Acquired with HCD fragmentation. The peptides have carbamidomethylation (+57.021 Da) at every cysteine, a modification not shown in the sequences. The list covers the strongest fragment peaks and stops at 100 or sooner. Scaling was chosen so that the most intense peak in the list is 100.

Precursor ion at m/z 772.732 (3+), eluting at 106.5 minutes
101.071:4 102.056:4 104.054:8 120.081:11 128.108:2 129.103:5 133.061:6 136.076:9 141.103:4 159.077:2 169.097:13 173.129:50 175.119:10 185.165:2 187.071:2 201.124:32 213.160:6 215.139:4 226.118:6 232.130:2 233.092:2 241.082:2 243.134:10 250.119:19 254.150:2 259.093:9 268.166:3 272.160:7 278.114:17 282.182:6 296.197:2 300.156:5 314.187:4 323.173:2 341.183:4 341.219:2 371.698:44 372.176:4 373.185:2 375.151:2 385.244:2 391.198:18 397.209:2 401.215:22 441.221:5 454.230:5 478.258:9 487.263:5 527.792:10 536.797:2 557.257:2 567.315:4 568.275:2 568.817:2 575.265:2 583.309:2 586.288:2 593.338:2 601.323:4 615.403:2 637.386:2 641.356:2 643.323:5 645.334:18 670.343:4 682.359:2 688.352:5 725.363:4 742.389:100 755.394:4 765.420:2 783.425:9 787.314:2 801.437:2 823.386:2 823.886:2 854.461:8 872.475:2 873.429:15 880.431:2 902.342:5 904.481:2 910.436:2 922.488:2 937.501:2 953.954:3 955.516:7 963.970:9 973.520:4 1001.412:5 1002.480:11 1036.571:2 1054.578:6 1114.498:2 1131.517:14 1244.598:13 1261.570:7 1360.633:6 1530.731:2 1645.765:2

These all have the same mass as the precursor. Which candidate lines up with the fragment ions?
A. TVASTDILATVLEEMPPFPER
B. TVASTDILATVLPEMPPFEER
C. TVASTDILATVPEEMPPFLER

Answer: A
The number of matched b and y ions is 17 for A, 10 for B and 9 for C.

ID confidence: 99%
Peak labels:
ion	m/z
y1	175.119
y3	401.215
y5	645.334
y5^2	323.173
y6	742.389
y6^2	371.698
y7	873.429
y8	1002.480
y9	1131.517
y10	1244.598
b2	201.124
b3	272.160
b6	575.265
b7	688.352
b8	801.437
b9	872.475
b10	973.520
y6-NH3	725.363
y9-NH3	1114.498
b3-H2O	254.150
b4-H2O	341.183
b6-H2O	557.257
b7-H2O	670.343
b8-H2O	783.425
b9-H2O	854.461
b10-H2O	955.516
b11-H2O	1054.578
a2	173.129
internal-AS	159.077
internal-VL-CO	185.165
internal-VL	213.160
internal-LE-CO	215.139
internal-EE-H2O	241.082
internal-LE	243.134
internal-EE	259.093
internal-LEE	372.176
internal-ASTD	375.151
internal-LATV	385.244
internal-PPFPE	568.275
imm. E	102.056
imm. M	104.054
imm. F	120.081